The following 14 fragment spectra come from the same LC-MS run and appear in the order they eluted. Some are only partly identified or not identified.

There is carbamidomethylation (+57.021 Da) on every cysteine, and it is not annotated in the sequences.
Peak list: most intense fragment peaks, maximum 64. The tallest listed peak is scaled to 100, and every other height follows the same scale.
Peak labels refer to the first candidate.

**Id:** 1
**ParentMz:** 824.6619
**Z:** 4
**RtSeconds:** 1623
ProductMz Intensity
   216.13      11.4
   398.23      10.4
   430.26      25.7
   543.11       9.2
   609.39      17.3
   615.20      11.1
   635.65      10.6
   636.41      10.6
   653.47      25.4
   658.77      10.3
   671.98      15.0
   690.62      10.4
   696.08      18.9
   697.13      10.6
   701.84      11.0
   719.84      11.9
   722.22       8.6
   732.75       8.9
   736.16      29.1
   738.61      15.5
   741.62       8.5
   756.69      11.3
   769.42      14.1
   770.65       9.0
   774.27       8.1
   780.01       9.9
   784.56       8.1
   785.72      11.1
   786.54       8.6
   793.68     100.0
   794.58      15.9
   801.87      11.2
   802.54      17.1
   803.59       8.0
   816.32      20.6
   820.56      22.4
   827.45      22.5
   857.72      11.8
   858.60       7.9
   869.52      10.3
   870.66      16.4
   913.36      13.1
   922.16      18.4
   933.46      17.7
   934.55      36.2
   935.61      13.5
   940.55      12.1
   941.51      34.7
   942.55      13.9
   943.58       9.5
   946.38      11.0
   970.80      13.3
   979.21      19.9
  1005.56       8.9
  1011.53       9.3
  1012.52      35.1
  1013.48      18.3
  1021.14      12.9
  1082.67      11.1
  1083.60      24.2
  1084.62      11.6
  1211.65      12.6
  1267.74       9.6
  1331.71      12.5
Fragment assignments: 430.26 [y_4], 543.11 [b_11 2+], 736.16 [b_15 2+], 769.42 [y_7], 784.56 [b_16-H2O 2+], 793.68 [b_16 2+], 857.72 [b_17 2+], 922.16 [b_18 2+], 941.51 [y_9], 942.55 [y_9 isotope], 979.21 [b_19 2+], 1012.52 [y_10], 1083.60 [y_11], 1211.65 [y_12]
Match: GPARPRPAPAIGEAEDKENQQAAN(+0.98)GPNQPSAR (confidence 65%) or GPARPRPAPAIGEAEDKENQQAANGPN(+0.98)QPSAR (confidence 5%) or GPARPRPAPAIGEAEDKEN(+0.98)QQAANGPNQPSAR (confidence 5%) or another sequence or form (confidence 25%)
The fragments leave the site open.

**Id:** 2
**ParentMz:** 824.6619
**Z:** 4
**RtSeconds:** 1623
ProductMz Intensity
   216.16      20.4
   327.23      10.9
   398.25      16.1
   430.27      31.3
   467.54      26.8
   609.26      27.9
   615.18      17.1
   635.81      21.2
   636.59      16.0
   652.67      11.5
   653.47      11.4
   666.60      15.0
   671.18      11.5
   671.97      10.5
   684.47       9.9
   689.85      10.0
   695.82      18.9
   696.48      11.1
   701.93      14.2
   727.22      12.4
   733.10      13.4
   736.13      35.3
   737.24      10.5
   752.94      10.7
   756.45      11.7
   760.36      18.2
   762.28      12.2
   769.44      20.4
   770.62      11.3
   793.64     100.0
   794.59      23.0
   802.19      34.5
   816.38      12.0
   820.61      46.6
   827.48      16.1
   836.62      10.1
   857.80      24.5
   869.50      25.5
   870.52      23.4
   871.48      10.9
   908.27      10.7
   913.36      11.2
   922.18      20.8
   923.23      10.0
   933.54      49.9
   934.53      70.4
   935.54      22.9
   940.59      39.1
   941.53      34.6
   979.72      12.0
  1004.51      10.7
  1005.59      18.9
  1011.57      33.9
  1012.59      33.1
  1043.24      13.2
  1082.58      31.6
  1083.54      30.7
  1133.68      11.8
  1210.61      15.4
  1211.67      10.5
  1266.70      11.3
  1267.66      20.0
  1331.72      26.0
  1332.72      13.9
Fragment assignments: 430.27 [y_4], 652.67 [y_18 3+], 736.13 [b_15 2+], 769.44 [y_7], 770.62 [y_7 isotope], 793.64 [b_16 2+], 820.61 [parent-H2O 4+], 857.80 [b_17 2+], 922.18 [b_18 2+], 941.53 [y_9], 1043.24 [b_20 2+], 1083.54 [y_11], 1133.68 [b_22-H2O 2+], 1211.67 [y_12]
Match: GPARPRPAPAIGEAEDKENQQAAN(+0.98)GPNQPSAR (confidence 50%) or GPARPRPAPAIGEAEDKEN(+0.98)QQAANGPNQPSAR (confidence 15%) or GPARPRPAPAIGEAEDKENQQAANGPNQPSAR isolated at M+1 (confidence 10%) or GPARPRPAPAIGEAEDKENQQAANGPN(+0.98)QPSAR (confidence 5%) or another sequence or form (confidence 20%)

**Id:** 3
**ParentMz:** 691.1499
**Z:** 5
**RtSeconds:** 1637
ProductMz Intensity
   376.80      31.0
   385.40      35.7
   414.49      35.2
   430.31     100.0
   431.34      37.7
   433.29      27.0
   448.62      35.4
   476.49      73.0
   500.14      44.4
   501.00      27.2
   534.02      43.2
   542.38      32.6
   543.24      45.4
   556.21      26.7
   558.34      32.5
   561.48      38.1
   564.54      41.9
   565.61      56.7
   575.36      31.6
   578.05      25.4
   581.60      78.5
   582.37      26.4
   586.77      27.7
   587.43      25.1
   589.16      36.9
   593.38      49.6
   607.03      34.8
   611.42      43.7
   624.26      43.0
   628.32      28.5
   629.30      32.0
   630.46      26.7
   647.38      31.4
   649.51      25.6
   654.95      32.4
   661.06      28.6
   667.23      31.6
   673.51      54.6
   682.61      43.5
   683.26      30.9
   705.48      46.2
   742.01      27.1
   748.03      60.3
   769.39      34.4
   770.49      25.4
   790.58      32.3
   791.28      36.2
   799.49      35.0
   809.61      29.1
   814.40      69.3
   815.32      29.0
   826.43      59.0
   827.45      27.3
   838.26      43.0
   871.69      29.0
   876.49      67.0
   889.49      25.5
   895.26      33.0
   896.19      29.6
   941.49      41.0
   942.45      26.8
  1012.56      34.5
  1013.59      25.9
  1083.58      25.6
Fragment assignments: 430.31 [y_4], 431.34 [y_4 isotope], 558.34 [y_5], 564.54 [b_11 2+], 649.51 [b_13 2+], 769.39 [y_7], 814.40 [b_16 2+ or b_23 3+], 826.43 [y_8], 827.45 [y_8 isotope], 871.69 [b_17 2+], 941.49 [y_9], 942.45 [y_9 isotope], 1012.56 [y_10], 1083.58 [y_11]
Match: RGPARPRPAPAIGEAEDKENQQAAN(+0.98)GPNQPSAR (confidence 85%) or RGPARPRPAPAIGEAEDKENQQAANGPN(+0.98)QPSAR (confidence 15%)
The fragments leave the site open.
Modifications: deamidation on N25
Theoretical neutral mass: 3450.7101 Da

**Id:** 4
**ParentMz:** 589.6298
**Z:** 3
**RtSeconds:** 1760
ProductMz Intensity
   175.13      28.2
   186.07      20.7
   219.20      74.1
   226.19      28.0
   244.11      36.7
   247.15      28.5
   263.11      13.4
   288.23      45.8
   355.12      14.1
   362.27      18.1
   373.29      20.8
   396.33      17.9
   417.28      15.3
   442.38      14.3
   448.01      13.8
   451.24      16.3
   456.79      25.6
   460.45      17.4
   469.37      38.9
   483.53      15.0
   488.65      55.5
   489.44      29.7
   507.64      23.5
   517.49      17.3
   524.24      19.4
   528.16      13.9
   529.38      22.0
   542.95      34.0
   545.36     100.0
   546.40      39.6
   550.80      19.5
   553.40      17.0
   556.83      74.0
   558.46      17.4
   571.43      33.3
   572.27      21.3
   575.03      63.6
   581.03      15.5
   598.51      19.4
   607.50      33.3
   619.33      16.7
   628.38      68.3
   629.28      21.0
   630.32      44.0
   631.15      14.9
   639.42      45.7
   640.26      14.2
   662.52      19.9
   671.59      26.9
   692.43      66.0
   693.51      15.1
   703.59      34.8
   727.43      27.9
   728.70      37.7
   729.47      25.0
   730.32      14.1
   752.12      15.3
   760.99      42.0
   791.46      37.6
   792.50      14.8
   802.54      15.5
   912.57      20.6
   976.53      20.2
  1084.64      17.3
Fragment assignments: 175.13 [y_1], 219.20 [a_2], 247.15 [b_2], 288.23 [y_2], 362.27 [b_3], 396.33 [b_7 2+ or y_7 2+], 417.28 [y_3], 451.24 [b_13 3+ or y_8-H2O 2+], 460.45 [y_8 2+], 469.37 [y_13 3+], 488.65 [b_9 2+ or y_9 2+], 529.38 [b_10-H2O 2+], 545.36 [y_5], 556.83 [y_15 3+], 575.03 [y_11 2+], 619.33 [b_5], 639.42 [y_12 2+], 692.43 [y_6], 693.51 [y_6 isotope], 703.59 [y_13 2+], 760.99 [y_14 2+], 791.46 [y_7], 792.50 [y_7 isotope], 976.53 [y_9 or b_9]
Match: VFDKEGN(+0.98)GKVM(+15.99)GAELR (confidence 85%) or another sequence or form (confidence 15%)
Modifications: deamidation on N7 and oxidation on M11
Theoretical neutral mass: 1765.8669 Da

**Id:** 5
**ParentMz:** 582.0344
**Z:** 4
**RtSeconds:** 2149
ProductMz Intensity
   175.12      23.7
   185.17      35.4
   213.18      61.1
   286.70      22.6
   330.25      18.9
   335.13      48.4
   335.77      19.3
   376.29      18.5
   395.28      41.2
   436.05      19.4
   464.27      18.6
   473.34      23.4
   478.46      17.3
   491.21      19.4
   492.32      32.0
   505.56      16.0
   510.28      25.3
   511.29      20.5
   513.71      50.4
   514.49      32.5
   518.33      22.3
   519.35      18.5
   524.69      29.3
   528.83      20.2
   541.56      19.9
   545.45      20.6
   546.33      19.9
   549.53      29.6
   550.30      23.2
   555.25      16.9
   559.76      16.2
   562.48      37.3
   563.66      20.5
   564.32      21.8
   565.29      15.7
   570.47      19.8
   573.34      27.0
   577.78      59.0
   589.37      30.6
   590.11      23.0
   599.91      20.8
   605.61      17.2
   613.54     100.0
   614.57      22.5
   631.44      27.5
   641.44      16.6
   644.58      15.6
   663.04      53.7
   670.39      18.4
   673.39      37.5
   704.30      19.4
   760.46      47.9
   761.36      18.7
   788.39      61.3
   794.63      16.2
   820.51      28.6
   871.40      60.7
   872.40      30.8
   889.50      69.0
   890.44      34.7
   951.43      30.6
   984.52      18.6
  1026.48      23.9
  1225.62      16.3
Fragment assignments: 175.12 [y_1], 286.70 [b_5 2+], 513.71 [y_8 2+], 518.33 [y_4], 549.53 [y_9 2+], 555.25 [b_5-NH3], 570.47 [b_11-H2O 2+], 577.78 [parent-H2O 4+], 613.54 [y_11 2+], 631.44 [y_5], 641.44 [b_13-H2O 2+], 663.04 [y_12 2+], 670.39 [b_6-NH3], 704.30 [y_19 3+], 760.46 [y_6], 761.36 [y_6 isotope], 871.40 [b_8-NH3 or y_7-H2O], 889.50 [y_7], 890.44 [y_7 isotope], 984.52 [b_9-NH3], 1026.48 [y_8], 1225.62 [y_11]
Match: QSAERN(+0.98)SNLVGAAHEELQQSR (confidence 45%) or QSAERNSN(+0.98)LVGAAHEELQQSR (confidence 45%)
The fragments leave the site open.

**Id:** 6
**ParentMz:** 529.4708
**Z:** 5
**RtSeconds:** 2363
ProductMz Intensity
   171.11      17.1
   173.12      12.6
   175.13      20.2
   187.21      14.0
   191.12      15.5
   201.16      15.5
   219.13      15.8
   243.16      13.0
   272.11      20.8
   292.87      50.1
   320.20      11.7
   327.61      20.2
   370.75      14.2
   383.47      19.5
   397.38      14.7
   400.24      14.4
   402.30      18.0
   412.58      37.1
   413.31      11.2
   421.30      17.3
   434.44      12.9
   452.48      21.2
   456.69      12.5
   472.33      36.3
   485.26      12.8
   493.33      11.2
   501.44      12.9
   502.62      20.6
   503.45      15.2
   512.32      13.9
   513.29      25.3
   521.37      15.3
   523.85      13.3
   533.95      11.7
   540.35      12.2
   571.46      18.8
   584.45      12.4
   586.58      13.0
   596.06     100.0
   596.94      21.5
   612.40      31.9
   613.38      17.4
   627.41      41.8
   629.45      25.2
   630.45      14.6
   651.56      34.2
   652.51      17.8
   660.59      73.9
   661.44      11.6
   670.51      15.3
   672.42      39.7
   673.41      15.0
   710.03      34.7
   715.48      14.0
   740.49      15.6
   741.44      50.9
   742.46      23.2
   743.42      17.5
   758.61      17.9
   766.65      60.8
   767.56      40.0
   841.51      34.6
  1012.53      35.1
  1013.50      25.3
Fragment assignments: 175.13 [y_1], 400.24 [b_4], 402.30 [y_3], 452.48 [y_7 2+], 501.44 [y_4], 513.29 [b_5], 612.40 [b_6], 629.45 [y_5], 660.59 [y_11 2+], 710.03 [y_12 2+], 741.44 [b_7], 742.46 [b_7 isotope], 766.65 [y_6 or y_13 2+], 1012.53 [b_10], 1013.50 [b_10 isotope]
Match: AGDRLVEVN(+0.98)GVNVEGETHHQVVQR (confidence 60%) or AGDRLVEVNGVN(+0.98)VEGETHHQVVQR (confidence 15%) or another sequence or form (confidence 25%)
The fragments leave the site open.

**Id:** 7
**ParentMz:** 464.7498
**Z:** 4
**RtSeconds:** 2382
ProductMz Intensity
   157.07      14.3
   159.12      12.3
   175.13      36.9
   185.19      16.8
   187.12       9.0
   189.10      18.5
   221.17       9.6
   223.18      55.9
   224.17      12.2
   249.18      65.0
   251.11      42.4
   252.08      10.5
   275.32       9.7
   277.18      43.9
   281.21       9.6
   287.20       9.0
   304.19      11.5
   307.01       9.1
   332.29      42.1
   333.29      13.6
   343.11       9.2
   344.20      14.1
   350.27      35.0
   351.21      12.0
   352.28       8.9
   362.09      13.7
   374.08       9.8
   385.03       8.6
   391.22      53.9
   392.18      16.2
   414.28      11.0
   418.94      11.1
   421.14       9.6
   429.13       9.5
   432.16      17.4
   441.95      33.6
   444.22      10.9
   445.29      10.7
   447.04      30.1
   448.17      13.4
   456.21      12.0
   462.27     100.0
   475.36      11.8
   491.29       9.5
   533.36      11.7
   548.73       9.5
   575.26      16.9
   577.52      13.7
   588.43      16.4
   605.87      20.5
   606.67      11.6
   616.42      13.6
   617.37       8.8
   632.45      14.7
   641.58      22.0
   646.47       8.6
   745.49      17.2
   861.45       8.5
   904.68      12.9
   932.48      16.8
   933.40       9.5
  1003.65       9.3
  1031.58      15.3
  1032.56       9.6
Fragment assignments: 175.13 [y_1], 223.18 [a_2], 251.11 [b_2], 287.20 [y_2-NH3], 304.19 [y_2], 332.29 [b_3-H2O], 350.27 [b_3], 351.21 [b_3 isotope], 391.22 [y_3], 392.18 [y_3 isotope], 441.95 [b_8 2+], 444.22 [y_4-H2O], 447.04 [y_13 3+], 462.27 [y_4], 491.29 [b_9 2+], 548.73 [b_10 2+], 575.26 [y_5], 577.52 [b_11 2+], 605.87 [y_12 2+ or b_12 2+], 632.45 [b_13-H2O 2+], 641.58 [b_13 2+], 646.47 [b_6 or y_6], 745.49 [b_7]
Match: HIVPAQVHVN(+0.98)GGALASER (confidence 90%)
Modifications: deamidation on N10
Theoretical neutral mass: 1854.9700 Da

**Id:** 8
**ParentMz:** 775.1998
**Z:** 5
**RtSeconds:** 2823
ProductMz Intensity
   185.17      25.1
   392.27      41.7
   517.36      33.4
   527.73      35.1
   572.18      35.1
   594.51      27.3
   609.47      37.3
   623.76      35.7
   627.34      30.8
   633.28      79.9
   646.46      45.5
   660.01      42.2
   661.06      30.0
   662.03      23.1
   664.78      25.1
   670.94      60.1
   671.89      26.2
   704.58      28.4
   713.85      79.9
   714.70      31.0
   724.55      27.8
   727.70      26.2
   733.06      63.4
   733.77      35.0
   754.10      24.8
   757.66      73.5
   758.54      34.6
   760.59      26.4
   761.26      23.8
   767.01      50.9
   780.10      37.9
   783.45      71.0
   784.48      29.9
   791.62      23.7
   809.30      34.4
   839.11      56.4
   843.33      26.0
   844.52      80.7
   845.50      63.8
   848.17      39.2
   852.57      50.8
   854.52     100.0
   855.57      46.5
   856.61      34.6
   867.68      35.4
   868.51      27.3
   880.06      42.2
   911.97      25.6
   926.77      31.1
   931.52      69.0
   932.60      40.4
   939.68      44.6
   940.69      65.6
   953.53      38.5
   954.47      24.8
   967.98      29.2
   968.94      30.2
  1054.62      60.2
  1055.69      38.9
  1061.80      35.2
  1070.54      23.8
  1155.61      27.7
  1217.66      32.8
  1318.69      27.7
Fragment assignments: 185.17 [a_2], 392.27 [y_6 2+], 517.36 [y_4], 609.47 [y_10 2+], 633.28 [b_17 3+], 646.46 [y_5], 670.94 [b_18 3+], 713.85 [b_19 3+], 724.55 [y_12 2+], 733.06 [b_20 3+], 783.45 [y_6], 784.48 [y_6 isotope], 809.30 [b_22 3+], 839.11 [y_14 2+], 844.52 [b_7], 854.52 [y_7], 855.57 [y_7 isotope], 867.68 [y_15 2+], 953.53 [y_8], 954.47 [y_8 isotope], 1054.62 [y_9], 1055.69 [y_9 isotope], 1070.54 [b_19 2+ or b_29-H2O 3+], 1217.66 [y_10], 1318.69 [y_11]
Match: LVFNRVN(+0.98)GRRPLTTSPSLEGTQETYTVAHEENVR (confidence 70%) or LVFN(+0.98)RVNGRRPLTTSPSLEGTQETYTVAHEENVR (confidence 5%) or LVFNRVNGRRPLTTSPSLEGTQ(+0.98)ETYTVAHEENVR (confidence 5%) or another sequence or form (confidence 20%)
The fragments leave the site open.

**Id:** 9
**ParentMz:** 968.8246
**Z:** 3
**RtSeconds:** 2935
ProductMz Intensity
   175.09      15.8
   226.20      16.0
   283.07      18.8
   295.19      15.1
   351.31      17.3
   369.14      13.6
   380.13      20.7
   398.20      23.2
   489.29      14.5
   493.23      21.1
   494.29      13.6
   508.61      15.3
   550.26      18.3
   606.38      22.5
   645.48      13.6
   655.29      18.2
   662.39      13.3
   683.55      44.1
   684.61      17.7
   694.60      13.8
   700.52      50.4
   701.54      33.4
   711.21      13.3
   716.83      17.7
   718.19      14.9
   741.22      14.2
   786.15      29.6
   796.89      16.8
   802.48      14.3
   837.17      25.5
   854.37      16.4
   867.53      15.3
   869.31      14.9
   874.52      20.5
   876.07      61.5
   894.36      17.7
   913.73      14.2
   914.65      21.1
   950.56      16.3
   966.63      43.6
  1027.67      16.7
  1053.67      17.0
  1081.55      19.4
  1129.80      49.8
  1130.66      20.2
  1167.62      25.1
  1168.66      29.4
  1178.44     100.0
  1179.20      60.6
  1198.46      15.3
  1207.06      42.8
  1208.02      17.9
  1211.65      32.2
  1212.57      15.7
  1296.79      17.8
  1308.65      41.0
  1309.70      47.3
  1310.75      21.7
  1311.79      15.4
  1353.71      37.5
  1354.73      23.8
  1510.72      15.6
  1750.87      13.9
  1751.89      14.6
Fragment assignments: 175.09 [y_1], 226.20 [b_3], 283.07 [b_4], 380.13 [b_5], 493.23 [b_6], 550.26 [b_7], 655.29 [b_16 2+], 683.55 [y_7], 684.61 [y_7 isotope], 741.22 [y_16 2+], 876.07 [y_19 2+], 966.63 [y_10], 1053.67 [y_11], 1129.80 [y_25 2+], 1167.62 [y_13], 1178.44 [y_26 2+], 1207.06 [y_27 2+], 1296.79 [y_14], 1308.65 [b_16], 1353.71 [y_15], 1354.73 [y_15 isotope], 1750.87 [y_19], 1751.89 [y_19 isotope]
Match: GPAGPIGPPGPAGQPGDKGEGGSP(+15.99)GLP(+15.99)GIAGPR (confidence 60%) or GPAGPIGPPGPAGQPGDKGEGGSP(+15.99)GLPGIAGP(+15.99)R (confidence 10%) or another sequence or form (confidence 30%)
The fragments leave the site open.

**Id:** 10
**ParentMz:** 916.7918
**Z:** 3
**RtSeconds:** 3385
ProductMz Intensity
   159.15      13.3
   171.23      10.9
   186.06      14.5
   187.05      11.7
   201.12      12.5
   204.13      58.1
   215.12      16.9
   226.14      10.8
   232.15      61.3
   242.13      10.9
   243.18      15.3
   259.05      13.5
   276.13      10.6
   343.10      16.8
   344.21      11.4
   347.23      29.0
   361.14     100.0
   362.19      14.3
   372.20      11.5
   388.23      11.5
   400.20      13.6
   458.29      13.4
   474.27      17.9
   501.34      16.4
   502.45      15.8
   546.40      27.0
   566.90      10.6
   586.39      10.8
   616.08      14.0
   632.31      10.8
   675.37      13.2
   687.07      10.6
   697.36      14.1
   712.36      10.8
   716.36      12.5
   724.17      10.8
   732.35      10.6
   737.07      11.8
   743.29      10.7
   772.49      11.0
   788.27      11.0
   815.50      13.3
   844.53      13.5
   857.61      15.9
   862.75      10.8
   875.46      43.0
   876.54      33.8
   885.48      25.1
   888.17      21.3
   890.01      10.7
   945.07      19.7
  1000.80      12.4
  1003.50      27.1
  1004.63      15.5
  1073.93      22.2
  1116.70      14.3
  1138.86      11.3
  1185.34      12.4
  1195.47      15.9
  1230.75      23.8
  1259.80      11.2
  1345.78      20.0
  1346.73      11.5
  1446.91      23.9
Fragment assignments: 204.13 [a_2], 232.15 [b_2], 276.13 [y_2], 343.10 [b_3-H2O], 347.23 [y_3], 361.14 [b_3], 362.19 [b_3 isotope], 458.29 [y_4-NH3], 474.27 [b_4], 546.40 [y_5], 616.08 [y_11 2+], 675.37 [y_6], 716.36 [y_19 3+], 724.17 [y_13 2+], 732.35 [b_6], 875.46 [y_8], 888.17 [y_16 2+], 1003.50 [y_9], 1004.63 [y_9 isotope], 1073.93 [y_19 2+], 1116.70 [y_10], 1230.75 [y_11], 1345.78 [y_12], 1346.73 [y_12 isotope], 1446.91 [y_13]
Match: CAELEEELKTVTN(+0.98)NLKSLEAQAEK (confidence 85%) or CAELEEELKTVTNN(+0.98)LKSLEAQAEK (confidence 10%)
The fragments leave the site open.
Modifications: deamidation on N13
Theoretical neutral mass: 2747.3535 Da

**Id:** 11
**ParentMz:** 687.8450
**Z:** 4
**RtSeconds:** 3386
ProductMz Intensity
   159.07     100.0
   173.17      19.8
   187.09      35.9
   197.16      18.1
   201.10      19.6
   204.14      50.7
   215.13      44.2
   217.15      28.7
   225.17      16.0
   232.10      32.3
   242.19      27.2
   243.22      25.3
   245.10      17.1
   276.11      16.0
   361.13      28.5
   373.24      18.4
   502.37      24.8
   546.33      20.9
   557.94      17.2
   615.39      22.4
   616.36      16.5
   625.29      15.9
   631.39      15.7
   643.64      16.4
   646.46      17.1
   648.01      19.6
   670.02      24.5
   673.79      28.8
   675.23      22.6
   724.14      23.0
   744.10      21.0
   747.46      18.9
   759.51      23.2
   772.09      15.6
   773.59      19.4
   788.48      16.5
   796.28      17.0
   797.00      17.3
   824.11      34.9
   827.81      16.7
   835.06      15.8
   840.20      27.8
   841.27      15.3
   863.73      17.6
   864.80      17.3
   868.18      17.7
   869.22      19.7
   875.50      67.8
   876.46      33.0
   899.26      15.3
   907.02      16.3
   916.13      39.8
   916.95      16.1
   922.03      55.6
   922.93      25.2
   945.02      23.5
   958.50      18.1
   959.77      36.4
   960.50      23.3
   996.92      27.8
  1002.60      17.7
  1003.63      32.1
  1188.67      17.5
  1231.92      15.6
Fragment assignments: 204.14 [a_2], 232.10 [b_2], 276.11 [y_2], 361.13 [b_3], 502.37 [y_9 2+], 546.33 [y_5], 675.23 [y_6], 724.14 [y_13 2+], 759.51 [b_13 2+], 773.59 [y_14 2+], 788.48 [y_7], 797.00 [y_21 3+], 824.11 [y_15 2+], 863.73 [y_23 3+], 875.50 [y_8], 876.46 [y_8 isotope], 945.02 [y_17 2+], 1003.63 [y_9], 1231.92 [y_11]
Match: CAELEEELKTVTNN(+0.98)LKSLEAQAEK (confidence 75%) or CAELEEELKTVTN(+0.98)NLKSLEAQAEK (confidence 20%)
The fragments leave the site open.

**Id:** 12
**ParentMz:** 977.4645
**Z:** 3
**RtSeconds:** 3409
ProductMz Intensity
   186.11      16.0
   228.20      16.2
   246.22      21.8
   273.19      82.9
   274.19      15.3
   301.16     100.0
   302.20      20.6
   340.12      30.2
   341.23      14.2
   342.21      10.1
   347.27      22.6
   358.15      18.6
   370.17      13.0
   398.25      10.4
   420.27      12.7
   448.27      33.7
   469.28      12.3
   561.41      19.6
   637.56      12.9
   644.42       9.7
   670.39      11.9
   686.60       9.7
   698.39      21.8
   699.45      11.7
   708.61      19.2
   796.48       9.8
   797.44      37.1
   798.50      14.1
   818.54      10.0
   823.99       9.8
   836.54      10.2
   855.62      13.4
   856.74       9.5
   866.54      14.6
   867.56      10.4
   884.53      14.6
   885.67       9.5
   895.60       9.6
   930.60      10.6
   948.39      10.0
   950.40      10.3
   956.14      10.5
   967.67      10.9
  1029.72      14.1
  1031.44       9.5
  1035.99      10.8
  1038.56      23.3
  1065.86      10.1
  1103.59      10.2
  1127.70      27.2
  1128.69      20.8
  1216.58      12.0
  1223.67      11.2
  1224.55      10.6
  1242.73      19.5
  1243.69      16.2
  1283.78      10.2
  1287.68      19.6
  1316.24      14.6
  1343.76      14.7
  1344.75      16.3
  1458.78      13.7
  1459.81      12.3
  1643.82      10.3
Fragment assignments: 228.20 [y_2-H2O or b_4 2+], 246.22 [y_2], 273.19 [a_2], 301.16 [b_2], 340.12 [b_3-H2O], 347.27 [y_3], 358.15 [b_3], 448.27 [y_4], 561.41 [y_5], 644.42 [b_12 2+], 670.39 [a_6], 698.39 [b_6], 699.45 [b_6 isotope], 708.61 [y_6], 797.44 [b_7], 798.50 [b_7 isotope], 855.62 [y_7], 856.74 [y_7 isotope], 866.54 [b_8-H2O], 867.56 [b_8-H2O isotope], 884.53 [b_8], 885.67 [b_8 isotope], 950.40 [y_18 2+], 1029.72 [b_20-H2O 2+], 1031.44 [b_9], 1038.56 [b_20 2+], 1127.70 [y_10], 1128.69 [y_10 isotope], 1216.58 [b_11], 1242.73 [y_11], 1243.69 [y_11 isotope], 1283.78 [b_24-H2O 2+], 1343.76 [y_12], 1344.75 [b_13], 1458.78 [y_13], 1459.81 [y_13 isotope], 1643.82 [y_15]
Match: HYGPGWVSM(+15.99)ANAGKDTN(+0.98)GSQFFITTVK (confidence 90%)
Modifications: oxidation on M9 and deamidation on N17
Theoretical neutral mass: 2929.3705 Da

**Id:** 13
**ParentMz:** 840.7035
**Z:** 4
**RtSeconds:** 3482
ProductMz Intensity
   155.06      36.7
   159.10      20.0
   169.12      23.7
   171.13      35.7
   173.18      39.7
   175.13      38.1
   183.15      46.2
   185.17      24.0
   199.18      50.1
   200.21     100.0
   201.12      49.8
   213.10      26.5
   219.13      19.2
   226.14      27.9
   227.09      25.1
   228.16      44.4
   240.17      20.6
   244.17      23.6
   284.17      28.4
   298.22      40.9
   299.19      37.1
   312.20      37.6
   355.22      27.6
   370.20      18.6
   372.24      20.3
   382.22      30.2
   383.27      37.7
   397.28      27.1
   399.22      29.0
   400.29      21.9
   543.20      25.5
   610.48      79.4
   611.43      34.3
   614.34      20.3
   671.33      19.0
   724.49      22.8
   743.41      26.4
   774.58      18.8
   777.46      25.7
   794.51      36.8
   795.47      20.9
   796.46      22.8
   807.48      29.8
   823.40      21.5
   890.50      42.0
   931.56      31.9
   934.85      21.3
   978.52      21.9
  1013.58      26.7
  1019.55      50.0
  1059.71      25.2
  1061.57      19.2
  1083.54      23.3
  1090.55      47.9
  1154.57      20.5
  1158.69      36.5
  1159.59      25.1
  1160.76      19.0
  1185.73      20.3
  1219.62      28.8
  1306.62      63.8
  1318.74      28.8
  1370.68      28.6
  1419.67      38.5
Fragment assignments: 175.13 [y_1], 200.21 [a_2], 228.16 [b_2], 382.22 [y_3-H2O], 400.29 [y_3], 610.48 [y_5], 611.43 [y_5 isotope], 777.46 [y_7-NH3], 794.51 [y_7], 795.47 [y_7 isotope], 931.56 [y_8], 1019.55 [b_18 2+], 1059.71 [y_9], 1061.57 [y_18 2+], 1158.69 [y_10], 1159.59 [y_10 isotope], 1318.74 [b_23 2+]
Match: NIAVENEVRVNKDNLTDLYVQHAIPLPQR isolated at M+1 (confidence 90%)
Modifications: none
Theoretical neutral mass: 3357.7793 Da

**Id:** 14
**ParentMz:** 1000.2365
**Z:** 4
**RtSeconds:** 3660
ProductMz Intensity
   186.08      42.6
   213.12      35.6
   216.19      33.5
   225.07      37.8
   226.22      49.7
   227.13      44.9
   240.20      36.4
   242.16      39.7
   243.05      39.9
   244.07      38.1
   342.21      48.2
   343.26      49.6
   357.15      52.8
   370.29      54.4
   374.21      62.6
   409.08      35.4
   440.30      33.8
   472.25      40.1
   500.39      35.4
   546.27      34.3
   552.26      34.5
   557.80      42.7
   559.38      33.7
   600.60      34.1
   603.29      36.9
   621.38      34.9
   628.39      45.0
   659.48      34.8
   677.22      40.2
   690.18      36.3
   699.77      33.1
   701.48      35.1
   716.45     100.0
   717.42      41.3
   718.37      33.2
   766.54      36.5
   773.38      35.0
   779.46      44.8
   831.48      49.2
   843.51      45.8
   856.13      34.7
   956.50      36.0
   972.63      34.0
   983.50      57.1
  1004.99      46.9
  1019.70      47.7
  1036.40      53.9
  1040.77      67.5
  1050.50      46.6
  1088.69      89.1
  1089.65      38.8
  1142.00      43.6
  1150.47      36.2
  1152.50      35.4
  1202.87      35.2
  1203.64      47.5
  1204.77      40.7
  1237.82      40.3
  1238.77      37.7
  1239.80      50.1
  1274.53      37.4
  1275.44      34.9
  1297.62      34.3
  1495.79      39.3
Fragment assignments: 370.29 [b_4], 374.21 [y_4], 546.27 [y_6], 603.29 [y_7], 621.38 [b_11 2+], 716.45 [y_8], 717.42 [y_8 isotope], 831.48 [y_9], 1036.40 [y_22 2+], 1088.69 [y_12], 1089.65 [y_12 isotope], 1203.64 [y_13], 1204.77 [y_13 isotope]
Match: GLKADLMDRLQAALDNEAGGRPAM(+15.99)EPGN(+0.98)GSLDLGGDAAGR isolated at M+1 (confidence 80%) or GLKADLMDRLQAALDN(+0.98)EAGGRPAM(+15.99)EPGNGSLDLGGDAAGR isolated at M+1 (confidence 5%) or another sequence or form (confidence 15%)

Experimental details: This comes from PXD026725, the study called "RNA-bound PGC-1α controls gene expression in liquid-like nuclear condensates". The sample was taken from Mus musculus. Proteins were digested with trypsin. The fragment scans are low resolution (about ±0.5 m/z).